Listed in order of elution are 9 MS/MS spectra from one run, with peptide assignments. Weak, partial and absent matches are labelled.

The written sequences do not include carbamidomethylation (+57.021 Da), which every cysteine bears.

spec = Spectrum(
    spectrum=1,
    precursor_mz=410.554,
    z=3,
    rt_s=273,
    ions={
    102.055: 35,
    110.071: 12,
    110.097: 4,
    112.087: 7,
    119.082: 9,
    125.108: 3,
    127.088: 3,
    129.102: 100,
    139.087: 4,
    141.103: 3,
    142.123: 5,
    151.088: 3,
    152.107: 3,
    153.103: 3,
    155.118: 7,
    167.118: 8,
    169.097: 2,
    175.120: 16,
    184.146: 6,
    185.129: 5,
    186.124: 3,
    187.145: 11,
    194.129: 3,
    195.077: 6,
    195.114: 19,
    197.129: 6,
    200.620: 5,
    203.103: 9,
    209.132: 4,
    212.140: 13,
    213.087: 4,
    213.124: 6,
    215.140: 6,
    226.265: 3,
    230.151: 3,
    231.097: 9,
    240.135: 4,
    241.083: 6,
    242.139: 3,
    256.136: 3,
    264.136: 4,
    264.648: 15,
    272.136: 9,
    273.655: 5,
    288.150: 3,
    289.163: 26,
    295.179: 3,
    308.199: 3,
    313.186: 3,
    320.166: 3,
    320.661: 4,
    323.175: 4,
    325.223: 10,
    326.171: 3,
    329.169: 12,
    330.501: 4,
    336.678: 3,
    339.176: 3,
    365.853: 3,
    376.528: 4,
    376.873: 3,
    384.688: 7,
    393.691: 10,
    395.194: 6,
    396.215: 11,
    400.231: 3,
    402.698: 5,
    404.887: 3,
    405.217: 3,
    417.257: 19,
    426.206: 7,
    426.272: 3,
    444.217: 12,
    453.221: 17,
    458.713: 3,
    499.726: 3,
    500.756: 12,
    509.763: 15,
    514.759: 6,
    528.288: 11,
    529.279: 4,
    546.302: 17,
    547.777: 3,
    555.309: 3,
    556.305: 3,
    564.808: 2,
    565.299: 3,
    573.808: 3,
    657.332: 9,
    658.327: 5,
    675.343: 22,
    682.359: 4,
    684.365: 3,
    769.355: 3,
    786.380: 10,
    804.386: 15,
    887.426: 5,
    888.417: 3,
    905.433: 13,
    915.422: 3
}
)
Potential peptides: not identified
Measured neutral mass: 1228.640 Da

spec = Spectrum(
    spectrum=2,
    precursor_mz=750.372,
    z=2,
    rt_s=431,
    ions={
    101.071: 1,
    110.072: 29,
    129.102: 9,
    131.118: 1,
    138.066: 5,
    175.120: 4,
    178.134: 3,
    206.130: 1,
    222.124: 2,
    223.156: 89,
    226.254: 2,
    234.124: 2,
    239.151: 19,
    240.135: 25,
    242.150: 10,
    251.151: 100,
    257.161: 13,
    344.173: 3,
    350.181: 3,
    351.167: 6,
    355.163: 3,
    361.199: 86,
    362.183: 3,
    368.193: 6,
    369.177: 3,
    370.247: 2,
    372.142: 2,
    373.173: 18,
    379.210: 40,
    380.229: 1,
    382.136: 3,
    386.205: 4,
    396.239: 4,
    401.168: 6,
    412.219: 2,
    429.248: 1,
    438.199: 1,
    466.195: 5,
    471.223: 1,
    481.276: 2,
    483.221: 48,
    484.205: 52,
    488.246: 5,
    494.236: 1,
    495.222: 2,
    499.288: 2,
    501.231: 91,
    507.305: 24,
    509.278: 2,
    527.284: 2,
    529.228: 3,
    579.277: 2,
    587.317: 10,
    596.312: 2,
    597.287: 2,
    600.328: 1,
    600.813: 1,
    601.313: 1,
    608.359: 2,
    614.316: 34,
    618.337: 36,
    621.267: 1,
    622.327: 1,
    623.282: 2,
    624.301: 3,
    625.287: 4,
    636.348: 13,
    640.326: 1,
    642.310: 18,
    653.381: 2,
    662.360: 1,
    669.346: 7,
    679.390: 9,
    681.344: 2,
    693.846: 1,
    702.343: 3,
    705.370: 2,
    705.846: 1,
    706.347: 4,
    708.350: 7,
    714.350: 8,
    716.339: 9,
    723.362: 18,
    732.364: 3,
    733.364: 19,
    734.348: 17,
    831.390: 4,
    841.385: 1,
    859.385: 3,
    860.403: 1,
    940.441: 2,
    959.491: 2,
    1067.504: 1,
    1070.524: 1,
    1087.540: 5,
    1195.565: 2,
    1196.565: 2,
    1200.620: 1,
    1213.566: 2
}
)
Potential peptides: not identified
Measured neutral mass: 1498.729 Da

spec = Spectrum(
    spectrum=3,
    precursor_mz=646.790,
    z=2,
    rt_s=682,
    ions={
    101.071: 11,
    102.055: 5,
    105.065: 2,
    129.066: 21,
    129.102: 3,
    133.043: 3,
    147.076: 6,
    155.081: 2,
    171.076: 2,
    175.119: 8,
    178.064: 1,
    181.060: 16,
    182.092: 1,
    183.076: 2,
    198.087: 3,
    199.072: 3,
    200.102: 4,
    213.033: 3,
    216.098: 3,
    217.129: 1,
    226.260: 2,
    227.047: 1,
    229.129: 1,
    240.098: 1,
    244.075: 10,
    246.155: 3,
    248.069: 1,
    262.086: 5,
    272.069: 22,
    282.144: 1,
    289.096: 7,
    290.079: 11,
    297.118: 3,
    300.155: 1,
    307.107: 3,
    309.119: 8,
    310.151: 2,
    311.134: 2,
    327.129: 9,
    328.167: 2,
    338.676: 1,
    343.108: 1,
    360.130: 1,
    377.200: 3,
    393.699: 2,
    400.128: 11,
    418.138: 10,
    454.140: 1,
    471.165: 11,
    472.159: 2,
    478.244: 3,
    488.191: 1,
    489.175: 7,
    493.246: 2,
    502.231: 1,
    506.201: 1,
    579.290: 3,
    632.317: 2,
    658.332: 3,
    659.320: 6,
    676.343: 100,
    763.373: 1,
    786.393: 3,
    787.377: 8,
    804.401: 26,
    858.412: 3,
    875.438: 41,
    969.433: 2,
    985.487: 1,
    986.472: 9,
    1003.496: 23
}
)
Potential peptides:
1) [Acetyl]-SCQAQPTTMAR 0.85
Molecular formula: C50H85N17O19S2
Measured neutral mass: 1291.565 Da
Ion assignments:
101.07,imm(Q)
102.06,a1
133.04,imm(C(cam))
175.12,y1
200.10,int QA
229.13,y2-NH3
246.16,y2
262.09,a2
272.07,b2-H2O
282.14,int PTT-H2O
289.10,int CQ
290.08,b2
300.16,int PTT
338.68,y6^2
360.13,int CQA
377.20,y3
393.70,y7-H2O^2
400.13,b3-H2O
418.14,b3
471.17,b4-H2O
478.24,y4
488.19,int CQAQ
489.18,b4
493.25,y9-H2O^2
502.23,int PTTMA
579.29,y5
658.33,y6-H2O
659.32,y6-NH3
676.34,y6
786.39,y7-H2O
787.38,y7-NH3
804.40,y7
858.41,y8-NH3
875.44,y8
985.49,y9-H2O
986.47,y9-NH3
1003.50,y9

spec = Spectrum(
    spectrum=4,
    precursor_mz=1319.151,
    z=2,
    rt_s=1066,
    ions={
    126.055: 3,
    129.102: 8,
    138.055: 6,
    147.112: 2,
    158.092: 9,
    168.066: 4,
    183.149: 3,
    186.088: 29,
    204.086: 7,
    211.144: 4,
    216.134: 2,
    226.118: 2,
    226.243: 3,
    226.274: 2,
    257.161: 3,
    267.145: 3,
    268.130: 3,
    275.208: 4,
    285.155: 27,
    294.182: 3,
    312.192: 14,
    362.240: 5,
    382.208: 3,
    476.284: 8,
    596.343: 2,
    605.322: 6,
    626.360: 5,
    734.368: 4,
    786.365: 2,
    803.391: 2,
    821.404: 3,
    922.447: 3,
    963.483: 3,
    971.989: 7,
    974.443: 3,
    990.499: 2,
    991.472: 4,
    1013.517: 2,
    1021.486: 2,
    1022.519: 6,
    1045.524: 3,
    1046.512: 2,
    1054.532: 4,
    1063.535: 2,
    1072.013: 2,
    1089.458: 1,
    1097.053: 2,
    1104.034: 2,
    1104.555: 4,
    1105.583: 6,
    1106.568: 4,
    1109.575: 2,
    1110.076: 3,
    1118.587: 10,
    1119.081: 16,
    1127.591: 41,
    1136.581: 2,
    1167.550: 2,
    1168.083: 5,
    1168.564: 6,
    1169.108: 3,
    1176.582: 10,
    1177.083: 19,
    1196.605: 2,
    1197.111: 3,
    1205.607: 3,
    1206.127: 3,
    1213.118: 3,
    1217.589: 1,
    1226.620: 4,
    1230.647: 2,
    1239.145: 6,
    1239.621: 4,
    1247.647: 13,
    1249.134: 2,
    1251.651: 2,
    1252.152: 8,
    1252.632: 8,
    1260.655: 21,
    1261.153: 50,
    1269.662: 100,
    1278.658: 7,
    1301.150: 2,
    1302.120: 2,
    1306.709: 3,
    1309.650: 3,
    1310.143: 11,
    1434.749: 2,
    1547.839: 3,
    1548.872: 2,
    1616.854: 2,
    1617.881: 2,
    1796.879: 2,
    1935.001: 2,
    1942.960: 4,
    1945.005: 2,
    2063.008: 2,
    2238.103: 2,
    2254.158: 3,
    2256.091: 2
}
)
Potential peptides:
1) NAVPITPTLNREQLS[Phospho]TSEENSKK at M+1 0.95
Molecular formula: C107H183N32O43P
Measured neutral mass: 2636.287 Da (M+1 peak)
Ion assignments:
129.10,y1-H2O
147.11,y1
158.09,a2
183.15,int PI-CO
186.09,b2
211.14,int PI
216.13,int SK
257.16,a3
267.15,b3-H2O
268.13,b3-NH3
275.21,y2
285.16,b3
294.18,int PIT-H2O
312.19,int PIT
362.24,y3
382.21,b4
476.28,y4
596.34,b6
605.32,y5
734.37,y6
803.39,y7-H2O
821.40,y7
922.45,y8
971.99,y17-H3PO4^2
991.47,y9-H3PO4
1022.52,y18-H3PO4^2
1072.01,b19-H2O^2
1089.46,y9
1104.56,y10-H3PO4
1127.59,y20-H3PO4^2
1176.58,y20^2
1177.08,y20^2+i
1196.61,b22-H3PO4^2
1197.11,b22-H3PO4^2+i
1217.59,y21-NH3^2
1252.63,y22-H2O^2
1269.66,p-H3PO4^2
1306.71,b12
1309.65,p-H2O^2
1310.14,p-NH3^2
1547.84,b14
1616.85,b15-H3PO4
1942.96,y17-H3PO4
2254.16,y20-H3PO4

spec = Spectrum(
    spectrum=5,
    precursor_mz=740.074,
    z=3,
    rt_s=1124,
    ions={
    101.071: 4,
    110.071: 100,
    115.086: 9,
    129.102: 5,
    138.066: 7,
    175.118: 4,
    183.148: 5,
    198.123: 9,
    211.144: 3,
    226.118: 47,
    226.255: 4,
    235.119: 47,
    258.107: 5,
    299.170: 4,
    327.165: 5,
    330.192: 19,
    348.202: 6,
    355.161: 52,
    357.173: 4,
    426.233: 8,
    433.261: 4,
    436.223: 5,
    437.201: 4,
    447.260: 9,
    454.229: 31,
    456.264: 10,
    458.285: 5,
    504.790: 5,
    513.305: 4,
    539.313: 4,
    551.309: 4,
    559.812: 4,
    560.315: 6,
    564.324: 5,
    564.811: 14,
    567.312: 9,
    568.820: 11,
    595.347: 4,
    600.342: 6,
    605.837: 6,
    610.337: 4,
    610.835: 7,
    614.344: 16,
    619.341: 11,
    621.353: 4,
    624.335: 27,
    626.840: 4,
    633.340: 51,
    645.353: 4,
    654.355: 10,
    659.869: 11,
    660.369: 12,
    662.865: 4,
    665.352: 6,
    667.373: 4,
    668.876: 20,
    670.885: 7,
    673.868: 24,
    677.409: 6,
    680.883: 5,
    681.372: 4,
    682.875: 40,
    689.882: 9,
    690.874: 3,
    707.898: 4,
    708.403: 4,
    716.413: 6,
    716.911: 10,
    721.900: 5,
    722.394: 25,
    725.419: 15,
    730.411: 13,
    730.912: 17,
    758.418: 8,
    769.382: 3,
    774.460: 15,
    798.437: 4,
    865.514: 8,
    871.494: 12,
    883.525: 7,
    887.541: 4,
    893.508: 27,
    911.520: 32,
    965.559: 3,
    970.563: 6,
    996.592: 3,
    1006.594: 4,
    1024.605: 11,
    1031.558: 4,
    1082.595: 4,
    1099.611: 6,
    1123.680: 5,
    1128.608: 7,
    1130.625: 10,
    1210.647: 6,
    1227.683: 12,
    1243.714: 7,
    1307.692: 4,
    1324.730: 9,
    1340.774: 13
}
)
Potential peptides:
1) HPIKHQGLPQ[Ammonia-loss]EVLNENLLR 0.65
Measured neutral mass: 2217.200 Da
Ion assignments:
101.07,imm(Q)
110.07,imm(H)
175.12,y1
235.12,b2
299.17,int QGL
330.19,b3-H2O
348.20,b3
437.20,int PQ[Ammonia-loss]EV
447.26,b8-H2O^2
456.26,b8^2
458.29,b4-H2O
504.79,b9^2
551.31,b10-H2O^2
560.32,b10^2
595.35,b5-H2O
605.84,y10^2
645.35,y11-H2O^2
654.36,y11^2
665.35,b12-H2O^2
721.90,b13-H2O^2
722.39,b13-NH3^2
730.41,y13-H2O^2
730.91,b13^2
758.42,y6
798.44,b7
871.49,y7
883.53,a8
893.51,b8-H2O
911.52,b8
970.56,y8
1082.60,y9-NH3
1099.61,y9
1210.65,y10
1307.69,y11

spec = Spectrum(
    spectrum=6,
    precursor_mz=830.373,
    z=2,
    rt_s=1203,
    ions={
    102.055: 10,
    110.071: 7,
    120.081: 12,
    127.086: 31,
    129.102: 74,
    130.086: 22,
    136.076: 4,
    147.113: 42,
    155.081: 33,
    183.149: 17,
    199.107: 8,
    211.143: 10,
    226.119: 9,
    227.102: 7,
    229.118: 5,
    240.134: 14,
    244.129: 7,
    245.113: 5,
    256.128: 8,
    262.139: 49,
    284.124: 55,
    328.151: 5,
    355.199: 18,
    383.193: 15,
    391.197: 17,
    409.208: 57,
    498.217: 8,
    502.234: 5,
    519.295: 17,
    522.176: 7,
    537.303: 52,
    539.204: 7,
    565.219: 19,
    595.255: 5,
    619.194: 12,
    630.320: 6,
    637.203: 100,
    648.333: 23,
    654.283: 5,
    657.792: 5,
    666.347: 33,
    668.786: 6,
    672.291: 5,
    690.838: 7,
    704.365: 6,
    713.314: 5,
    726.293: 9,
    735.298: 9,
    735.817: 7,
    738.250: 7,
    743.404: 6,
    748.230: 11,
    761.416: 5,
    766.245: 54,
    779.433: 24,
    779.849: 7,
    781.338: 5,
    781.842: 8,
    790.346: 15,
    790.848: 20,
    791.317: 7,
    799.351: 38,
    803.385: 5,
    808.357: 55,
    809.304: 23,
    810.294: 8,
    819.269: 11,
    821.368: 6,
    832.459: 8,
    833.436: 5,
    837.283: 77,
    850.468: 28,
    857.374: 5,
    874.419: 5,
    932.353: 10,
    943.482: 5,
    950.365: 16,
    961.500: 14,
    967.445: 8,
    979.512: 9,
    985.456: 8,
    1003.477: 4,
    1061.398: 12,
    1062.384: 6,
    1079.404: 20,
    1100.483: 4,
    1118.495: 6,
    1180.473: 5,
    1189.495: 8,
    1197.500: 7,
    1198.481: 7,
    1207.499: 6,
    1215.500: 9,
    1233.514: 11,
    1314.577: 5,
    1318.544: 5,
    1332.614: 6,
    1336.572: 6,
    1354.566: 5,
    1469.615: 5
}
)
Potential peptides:
1) TPEVDDEALEKFDK + an aluminium ion in place of three protons (+23.958 Da) (site open) 0.90
Measured neutral mass: 1658.731 Da
Ion assignments:
102.06,imm(E)
120.08,imm(F)
129.10,y1-H2O
130.09,y1-NH3
147.11,y1
199.11,b2
244.13,y2-H2O
245.11,y2-NH3
262.14,y2
328.15,b3
391.20,y3-H2O
409.21,y3
519.30,y4-H2O
537.30,y4
648.33,y5-H2O
657.79,y11-H2O^2
666.35,y5
761.42,y6-H2O
779.43,y6
779.85,y13^2
821.37,p-H2O^2
832.46,y7-H2O
833.44,y7-NH3
850.47,y7
961.50,y8-H2O
979.51,y8
1100.48,y9-H2O
1118.50,y9
1215.50,y10-H2O
1233.51,y10
1314.58,y11-H2O

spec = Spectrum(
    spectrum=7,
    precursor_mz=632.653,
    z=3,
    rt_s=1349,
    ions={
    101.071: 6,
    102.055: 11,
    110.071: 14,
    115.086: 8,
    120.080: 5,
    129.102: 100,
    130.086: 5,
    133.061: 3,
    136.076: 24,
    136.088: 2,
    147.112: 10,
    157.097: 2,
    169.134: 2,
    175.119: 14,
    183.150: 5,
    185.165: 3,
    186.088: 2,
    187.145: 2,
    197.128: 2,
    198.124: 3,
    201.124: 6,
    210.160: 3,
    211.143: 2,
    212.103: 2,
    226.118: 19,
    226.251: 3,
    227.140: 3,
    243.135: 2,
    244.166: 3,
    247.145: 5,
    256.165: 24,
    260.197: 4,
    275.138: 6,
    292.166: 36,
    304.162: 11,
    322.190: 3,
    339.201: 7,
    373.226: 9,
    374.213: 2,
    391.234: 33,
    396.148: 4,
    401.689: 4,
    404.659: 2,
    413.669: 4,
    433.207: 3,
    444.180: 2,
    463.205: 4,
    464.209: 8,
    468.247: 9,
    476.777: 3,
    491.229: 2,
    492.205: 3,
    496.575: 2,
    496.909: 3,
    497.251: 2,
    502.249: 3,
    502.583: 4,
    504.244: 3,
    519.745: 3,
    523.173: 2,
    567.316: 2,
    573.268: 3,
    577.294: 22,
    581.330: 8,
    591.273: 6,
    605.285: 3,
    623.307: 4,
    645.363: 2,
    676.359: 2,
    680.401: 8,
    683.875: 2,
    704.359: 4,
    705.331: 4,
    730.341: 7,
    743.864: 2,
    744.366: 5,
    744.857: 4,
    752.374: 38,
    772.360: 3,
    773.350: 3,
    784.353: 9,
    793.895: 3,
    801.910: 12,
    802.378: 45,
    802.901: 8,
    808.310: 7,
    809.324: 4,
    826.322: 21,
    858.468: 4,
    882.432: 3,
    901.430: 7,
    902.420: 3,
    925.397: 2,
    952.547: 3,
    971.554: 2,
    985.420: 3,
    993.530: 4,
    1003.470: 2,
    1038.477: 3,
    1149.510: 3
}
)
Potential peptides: none found
Measured neutral mass: 1894.937 Da

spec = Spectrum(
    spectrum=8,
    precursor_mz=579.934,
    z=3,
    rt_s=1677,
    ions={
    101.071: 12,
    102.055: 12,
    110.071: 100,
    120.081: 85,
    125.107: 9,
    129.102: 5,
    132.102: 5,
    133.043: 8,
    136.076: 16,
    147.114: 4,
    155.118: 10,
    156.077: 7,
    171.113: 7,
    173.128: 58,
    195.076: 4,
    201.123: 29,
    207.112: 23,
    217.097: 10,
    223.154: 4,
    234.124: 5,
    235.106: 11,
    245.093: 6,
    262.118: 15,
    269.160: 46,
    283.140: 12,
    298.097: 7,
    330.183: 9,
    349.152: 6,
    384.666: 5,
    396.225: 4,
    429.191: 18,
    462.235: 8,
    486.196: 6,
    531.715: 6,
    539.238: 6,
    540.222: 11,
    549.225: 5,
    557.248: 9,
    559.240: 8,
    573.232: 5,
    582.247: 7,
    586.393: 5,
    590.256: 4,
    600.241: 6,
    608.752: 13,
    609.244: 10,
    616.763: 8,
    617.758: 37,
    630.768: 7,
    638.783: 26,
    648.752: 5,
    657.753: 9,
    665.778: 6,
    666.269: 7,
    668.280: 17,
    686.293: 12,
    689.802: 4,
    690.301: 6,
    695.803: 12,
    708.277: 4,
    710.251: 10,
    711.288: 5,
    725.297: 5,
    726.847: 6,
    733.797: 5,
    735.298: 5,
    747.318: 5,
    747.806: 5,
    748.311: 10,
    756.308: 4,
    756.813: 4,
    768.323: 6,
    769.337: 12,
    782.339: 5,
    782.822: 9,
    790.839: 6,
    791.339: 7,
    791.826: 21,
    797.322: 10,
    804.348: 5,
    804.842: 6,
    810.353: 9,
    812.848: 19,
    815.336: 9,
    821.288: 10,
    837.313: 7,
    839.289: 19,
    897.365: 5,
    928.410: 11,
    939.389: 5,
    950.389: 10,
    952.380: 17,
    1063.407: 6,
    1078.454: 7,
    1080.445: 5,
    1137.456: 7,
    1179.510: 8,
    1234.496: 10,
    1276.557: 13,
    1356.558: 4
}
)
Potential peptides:
1) LSFNPTQLEEQCHI and a sodium ion in place of a proton (+21.982 Da), position not fixed by the fragments 0.90
Measured neutral mass: 1736.780 Da
Ion assignments:
101.07,imm(Q)
102.06,imm(E)
110.07,imm(H)
120.08,imm(F)
132.10,y1
133.04,imm(C(cam))
173.13,a2
201.12,b2
207.11,int SF-CO
217.10,int SF-H2O
234.12,int FN-CO
235.11,int SF
262.12,int FN
269.16,y2
298.10,int CH
330.18,b3-H2O
349.15,int SFN
429.19,y3
462.24,b4
539.24,y4-H2O
540.22,y4-NH3
557.25,y4
590.26,y9^2
638.78,y10^2
668.28,y5-H2O
686.29,y5
695.80,y11^2
769.34,y12^2
804.35,y13-NH3^2
804.84,y13-NH3^2+i
812.85,y13^2
837.31,y6
950.39,y7
1078.45,y8
1179.51,y9
1276.56,y10

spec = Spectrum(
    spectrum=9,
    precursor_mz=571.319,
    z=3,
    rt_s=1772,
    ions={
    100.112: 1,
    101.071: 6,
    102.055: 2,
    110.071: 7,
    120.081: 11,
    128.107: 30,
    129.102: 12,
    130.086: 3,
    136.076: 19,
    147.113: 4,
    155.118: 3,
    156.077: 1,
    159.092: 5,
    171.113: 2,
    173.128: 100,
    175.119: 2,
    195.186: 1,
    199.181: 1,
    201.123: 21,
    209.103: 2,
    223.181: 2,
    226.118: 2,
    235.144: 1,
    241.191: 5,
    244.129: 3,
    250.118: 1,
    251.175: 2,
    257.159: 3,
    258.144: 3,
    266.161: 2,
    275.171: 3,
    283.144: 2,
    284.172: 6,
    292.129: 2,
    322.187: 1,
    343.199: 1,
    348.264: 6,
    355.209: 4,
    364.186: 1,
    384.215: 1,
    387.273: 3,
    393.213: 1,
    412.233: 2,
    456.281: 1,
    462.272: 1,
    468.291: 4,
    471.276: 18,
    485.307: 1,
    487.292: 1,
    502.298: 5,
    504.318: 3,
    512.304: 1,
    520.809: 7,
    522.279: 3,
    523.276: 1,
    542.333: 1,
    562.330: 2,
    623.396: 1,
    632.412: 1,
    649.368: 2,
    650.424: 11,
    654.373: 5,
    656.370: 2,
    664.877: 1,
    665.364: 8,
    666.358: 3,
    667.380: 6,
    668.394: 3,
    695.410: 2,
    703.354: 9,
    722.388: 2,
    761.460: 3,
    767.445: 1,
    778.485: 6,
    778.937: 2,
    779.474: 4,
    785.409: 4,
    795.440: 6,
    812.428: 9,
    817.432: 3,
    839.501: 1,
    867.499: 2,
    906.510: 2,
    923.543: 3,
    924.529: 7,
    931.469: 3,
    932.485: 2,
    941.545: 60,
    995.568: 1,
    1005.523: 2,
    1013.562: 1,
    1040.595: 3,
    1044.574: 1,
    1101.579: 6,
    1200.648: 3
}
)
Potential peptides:
1) [Acetyl]-ILDKVGINYWLAHK 0.40
Measured neutral mass: 1710.935 Da
Ion assignments:
110.07,imm(H)
128.11,a1
129.10,y1-H2O
130.09,y1-NH3
136.08,imm(Y)
147.11,y1
159.09,imm(W)
241.19,a2
251.18,b2-H2O
266.16,y2-H2O
284.17,y2
322.19,int LAH
343.20,int DKV
355.21,y3
384.22,b3
456.28,int LDKV
468.29,y4
512.30,b4
654.37,y5
656.37,y11-NH3^2
664.88,y11^2
668.39,b6
722.39,y12^2
778.94,y13^2
817.43,y6
931.47,y7
1040.60,b9-H2O
1044.57,y8
1101.58,y9
1200.65,y10

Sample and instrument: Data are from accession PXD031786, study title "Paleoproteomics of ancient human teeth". The biological material was derived from Homo sapiens. Conditions of this sample: material: ancient tooth. Digestion was done with trypsin. The data come from Orbitrap Exploris 480.